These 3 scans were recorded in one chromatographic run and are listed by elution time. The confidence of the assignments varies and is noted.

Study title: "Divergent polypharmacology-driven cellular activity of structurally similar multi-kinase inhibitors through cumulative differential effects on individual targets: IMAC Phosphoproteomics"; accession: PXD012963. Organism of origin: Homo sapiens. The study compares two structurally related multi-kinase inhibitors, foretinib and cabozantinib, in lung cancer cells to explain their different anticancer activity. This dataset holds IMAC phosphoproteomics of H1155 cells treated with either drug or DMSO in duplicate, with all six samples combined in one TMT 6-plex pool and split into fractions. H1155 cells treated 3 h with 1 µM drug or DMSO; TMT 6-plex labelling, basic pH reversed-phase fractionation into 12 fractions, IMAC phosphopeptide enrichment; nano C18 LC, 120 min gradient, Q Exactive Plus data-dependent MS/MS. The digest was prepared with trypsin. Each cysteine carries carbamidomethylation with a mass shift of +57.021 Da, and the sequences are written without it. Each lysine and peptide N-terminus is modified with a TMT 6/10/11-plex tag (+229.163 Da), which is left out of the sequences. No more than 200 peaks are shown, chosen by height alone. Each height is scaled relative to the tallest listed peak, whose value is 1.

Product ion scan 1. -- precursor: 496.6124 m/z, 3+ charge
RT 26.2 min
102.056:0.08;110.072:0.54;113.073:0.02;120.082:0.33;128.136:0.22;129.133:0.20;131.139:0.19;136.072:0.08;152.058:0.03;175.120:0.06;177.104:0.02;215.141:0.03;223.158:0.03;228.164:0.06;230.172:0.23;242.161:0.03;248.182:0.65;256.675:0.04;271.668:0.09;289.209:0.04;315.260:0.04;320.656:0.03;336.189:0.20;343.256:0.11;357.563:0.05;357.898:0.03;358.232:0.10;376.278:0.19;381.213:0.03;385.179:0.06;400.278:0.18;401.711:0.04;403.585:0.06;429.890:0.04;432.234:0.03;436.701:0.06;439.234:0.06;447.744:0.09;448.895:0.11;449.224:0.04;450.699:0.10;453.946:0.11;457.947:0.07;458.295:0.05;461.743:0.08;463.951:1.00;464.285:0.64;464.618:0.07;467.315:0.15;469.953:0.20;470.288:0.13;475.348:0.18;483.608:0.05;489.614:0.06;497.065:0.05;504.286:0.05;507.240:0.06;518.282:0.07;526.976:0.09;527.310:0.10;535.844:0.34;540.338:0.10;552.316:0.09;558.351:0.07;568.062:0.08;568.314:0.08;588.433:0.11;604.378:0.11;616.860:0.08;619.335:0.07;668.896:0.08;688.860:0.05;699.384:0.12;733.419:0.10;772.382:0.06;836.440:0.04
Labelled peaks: [(102.056, "immonium E"), (128.136, "reporter ion"), (129.133, "reporter ion"), (131.139, "reporter ion"), (230.172, "whole tag"), (271.668, "b3-H3PO4^2"), (320.656, "b3^2"), (336.189, "b4-H3PO4^2"), (376.278, "y1"), (385.179, "b4^2"), (401.711, "b5-H3PO4^2"), (450.699, "b5^2"), (463.951, "p-H3PO4^3"), (464.285, "p-H3PO4^3 iso1"), (464.618, "p-H3PO4^3 iso2"), (475.348, "y2"), (507.240, "b6^2"), (588.433, "y3")]
Sequence: RSS[Phospho]EMLVK
Certainty: 0.55
Other possibilities: RS[Phospho]SEMLVK (0.40)
Source protein: Kinesin light chain 2 (KLC2, Q9H0B6)

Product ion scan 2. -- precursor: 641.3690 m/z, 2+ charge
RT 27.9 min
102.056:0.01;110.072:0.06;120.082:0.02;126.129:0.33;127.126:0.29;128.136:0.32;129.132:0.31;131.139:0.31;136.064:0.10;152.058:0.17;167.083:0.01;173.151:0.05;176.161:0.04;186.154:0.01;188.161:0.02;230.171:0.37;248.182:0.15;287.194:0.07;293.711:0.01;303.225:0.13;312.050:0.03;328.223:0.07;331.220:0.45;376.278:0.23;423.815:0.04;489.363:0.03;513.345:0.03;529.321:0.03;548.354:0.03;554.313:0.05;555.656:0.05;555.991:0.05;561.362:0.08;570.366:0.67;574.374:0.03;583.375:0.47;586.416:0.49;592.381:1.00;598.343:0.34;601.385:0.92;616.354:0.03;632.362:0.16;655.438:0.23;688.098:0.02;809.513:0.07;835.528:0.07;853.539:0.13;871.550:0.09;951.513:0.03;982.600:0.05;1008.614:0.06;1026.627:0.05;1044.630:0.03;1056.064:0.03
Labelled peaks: [(126.129, "reporter ion"), (127.126, "reporter ion"), (128.136, "reporter ion"), (129.132, "reporter ion"), (131.139, "reporter ion"), (230.171, "whole tag"), (303.225, "a1"), (328.223, "y4-H3PO4^2"), (331.220, "b1"), (376.278, "y1"), (489.363, "y2"), (529.321, "b3"), (586.416, "y3"), (592.381, "p-H3PO4^2"), (598.343, "b4-H3PO4"), (632.362, "p-H2O^2"), (655.438, "y4-H3PO4"), (853.539, "y6-H3PO4"), (951.513, "y6")]
Sequence: TPTS[Phospho]PIK
Certainty: 0.90
Other possibilities: TPTS[Phospho]PLK (0.05)
Mass error: +6.8 ppm | Order taken from the database: P2-T3

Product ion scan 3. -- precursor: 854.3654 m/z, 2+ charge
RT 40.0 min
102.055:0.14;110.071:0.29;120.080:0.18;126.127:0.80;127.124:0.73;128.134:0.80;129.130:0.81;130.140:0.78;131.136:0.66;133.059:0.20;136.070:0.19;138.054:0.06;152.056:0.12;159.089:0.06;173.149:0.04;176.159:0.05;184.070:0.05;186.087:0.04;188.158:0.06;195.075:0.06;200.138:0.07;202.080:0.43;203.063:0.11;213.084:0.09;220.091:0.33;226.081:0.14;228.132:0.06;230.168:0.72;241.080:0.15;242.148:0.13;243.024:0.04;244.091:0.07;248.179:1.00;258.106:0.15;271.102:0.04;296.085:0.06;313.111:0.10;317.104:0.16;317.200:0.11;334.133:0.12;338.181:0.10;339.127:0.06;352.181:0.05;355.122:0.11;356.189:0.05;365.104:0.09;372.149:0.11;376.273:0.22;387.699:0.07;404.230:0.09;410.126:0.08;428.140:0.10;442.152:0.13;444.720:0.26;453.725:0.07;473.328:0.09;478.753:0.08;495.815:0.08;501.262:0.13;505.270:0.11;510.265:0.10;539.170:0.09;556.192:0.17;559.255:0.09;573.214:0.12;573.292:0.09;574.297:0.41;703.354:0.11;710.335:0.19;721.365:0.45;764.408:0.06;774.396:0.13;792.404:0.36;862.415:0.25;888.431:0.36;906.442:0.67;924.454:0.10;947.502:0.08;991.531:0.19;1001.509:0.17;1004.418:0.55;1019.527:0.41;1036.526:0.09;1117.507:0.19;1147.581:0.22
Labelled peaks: [(102.055, "immonium E"), (120.080, "immonium F"), (126.127, "reporter ion"), (127.124, "reporter ion"), (128.134, "reporter ion"), (129.130, "reporter ion"), (130.140, "reporter ion"), (131.136, "reporter ion"), (133.059, "y1"), (202.080, "y2-H2O"), (203.063, "y2-NH3"), (220.091, "y2"), (230.168, "whole tag"), (317.104, "y3-NH3"), (317.200, "b1"), (334.133, "y3"), (356.189, "NIQ internal"), (372.149, "QEN internal"), (404.230, "b2"), (505.270, "b3"), (573.214, "y5-H2O"), (574.297, "b4-H3PO4"), (721.365, "b5-H3PO4"), (792.404, "b6-H3PO4"), (906.442, "b7-H3PO4"), (1004.418, "b7"), (1019.527, "b8-H3PO4"), (1117.507, "b8"), (1147.581, "b9-H3PO4")]
Sequence: SSTS[Phospho]FANIQENSN
Certainty: 0.95
Other possibilities: SST[Phospho]SFANIQENSN (0.05)
Mass error: -11.1 ppm | Source protein: Osteopetrosis-associated transmembrane protein 1 (OSTM1, Q86WC4) | Order taken from the database: S4-N7, Q9-E10